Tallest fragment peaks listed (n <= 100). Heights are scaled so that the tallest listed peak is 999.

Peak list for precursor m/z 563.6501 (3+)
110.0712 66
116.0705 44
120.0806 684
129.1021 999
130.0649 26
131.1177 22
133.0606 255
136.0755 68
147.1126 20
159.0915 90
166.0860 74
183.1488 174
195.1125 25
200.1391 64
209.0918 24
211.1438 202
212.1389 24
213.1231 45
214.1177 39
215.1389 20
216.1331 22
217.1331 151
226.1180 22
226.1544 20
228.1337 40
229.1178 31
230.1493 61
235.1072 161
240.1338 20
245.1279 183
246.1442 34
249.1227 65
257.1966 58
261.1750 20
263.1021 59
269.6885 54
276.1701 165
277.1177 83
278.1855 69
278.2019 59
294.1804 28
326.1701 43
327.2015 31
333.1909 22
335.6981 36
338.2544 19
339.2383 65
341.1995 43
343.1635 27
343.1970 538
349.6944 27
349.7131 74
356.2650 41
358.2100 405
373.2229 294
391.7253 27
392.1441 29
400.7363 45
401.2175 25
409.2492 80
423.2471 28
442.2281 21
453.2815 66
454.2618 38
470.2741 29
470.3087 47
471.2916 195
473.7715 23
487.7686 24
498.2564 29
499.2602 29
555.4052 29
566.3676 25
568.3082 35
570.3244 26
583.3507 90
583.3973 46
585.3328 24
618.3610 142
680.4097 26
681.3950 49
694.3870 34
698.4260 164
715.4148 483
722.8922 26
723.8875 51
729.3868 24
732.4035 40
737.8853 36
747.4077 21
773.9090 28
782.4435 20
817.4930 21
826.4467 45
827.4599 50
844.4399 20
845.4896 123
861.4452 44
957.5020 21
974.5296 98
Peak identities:
y1: 133.0606
y2: 246.1442
y3: 343.1970
y4: 471.2916
y5: 618.3610
y6: 715.4148
y6²⁺: 358.2100
b2: 257.1966
b2²⁺: 129.1021
b3: 356.2650
b4: 470.3087
b5: 583.3973
b6²⁺: 349.7131
b7: 845.4896
b7²⁺: 423.2471
b8: 974.5296
b8²⁺: 487.7686
y2-H2O: 228.1337
y2-NH3: 229.1178
y3-NH3: 326.1701
y4-NH3: 454.2618
y6-NH3²⁺: 349.6944
y7-H2O: 826.4467
b3-H2O: 338.2544
b3-NH3: 339.2383
b4-NH3: 453.2815
b5-NH3: 566.3676
b6-H2O: 680.4097
b6-NH3: 681.3950
b6-NH3²⁺: 341.1995
b8-NH3: 957.5020
a7: 817.4930
internal PI-CO: 183.1488
internal PI: 211.1438
internal VN: 214.1177
internal PF-CO: 217.1331
internal KP: 226.1544
internal DF-CO: 235.1072
internal PF: 245.1279
internal FE-CO: 249.1227
internal DF: 263.1021
internal FK: 276.1701
internal FE: 277.1177
internal VNI: 327.2015
internal NID: 343.1635
internal PFK: 373.2229
internal DFE: 392.1441
internal VNID: 442.2281
internal PFKP: 470.2741
imm(F): 120.0806
Possible peptides:
1. KKVNIDFEPFKPIN | 99%
Elemental formula: C80H125N19O21
Intensity explained: 76%
Bond coverage: 12 of 13
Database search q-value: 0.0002
Taxon: Homo sapiens
Observed mass: 1687.928 Da
Order taken from the database: none

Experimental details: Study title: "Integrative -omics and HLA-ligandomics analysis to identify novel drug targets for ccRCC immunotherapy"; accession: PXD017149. Sample: Homo sapiens. Sample conditions: material: tumor tissue; clinical group: clear cell renal cell carcinoma; extract: HLA class II peptides (Tü39 and L243 immunoprecipitation). Protease digestion: not performed. Data were collected with HCD fragmentation on LTQ Orbitrap.